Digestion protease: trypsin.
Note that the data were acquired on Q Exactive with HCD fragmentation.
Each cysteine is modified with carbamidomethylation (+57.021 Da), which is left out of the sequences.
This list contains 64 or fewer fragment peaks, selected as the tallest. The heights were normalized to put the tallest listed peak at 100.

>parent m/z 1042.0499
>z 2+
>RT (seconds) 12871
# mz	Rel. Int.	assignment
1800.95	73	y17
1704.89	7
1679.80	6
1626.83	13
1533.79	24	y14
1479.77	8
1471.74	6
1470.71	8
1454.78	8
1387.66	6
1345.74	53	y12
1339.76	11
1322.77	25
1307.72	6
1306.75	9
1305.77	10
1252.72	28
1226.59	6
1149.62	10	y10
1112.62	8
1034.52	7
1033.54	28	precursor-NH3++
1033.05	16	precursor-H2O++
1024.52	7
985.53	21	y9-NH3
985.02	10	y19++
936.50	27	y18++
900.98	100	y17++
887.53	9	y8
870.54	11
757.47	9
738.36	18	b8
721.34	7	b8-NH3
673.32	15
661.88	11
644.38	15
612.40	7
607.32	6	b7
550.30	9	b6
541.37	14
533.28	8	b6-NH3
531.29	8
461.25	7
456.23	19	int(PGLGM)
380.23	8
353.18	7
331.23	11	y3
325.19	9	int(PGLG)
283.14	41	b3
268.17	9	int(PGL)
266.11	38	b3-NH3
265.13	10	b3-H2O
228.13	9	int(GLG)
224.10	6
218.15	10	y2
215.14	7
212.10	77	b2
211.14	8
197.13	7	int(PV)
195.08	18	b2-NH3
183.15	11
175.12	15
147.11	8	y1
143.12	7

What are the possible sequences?
NPAPGLGMPVFDKLEADLAK
Certainty: high

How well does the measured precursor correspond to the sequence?
The error is +1.6 ppm, given a calculated m/z of 1042.0483.

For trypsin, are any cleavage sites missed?
Total missed: 1 (after K13).

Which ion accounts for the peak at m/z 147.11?
You are looking at y1 at m/z 147.11, which corresponds to the last residue (K), charge 1+.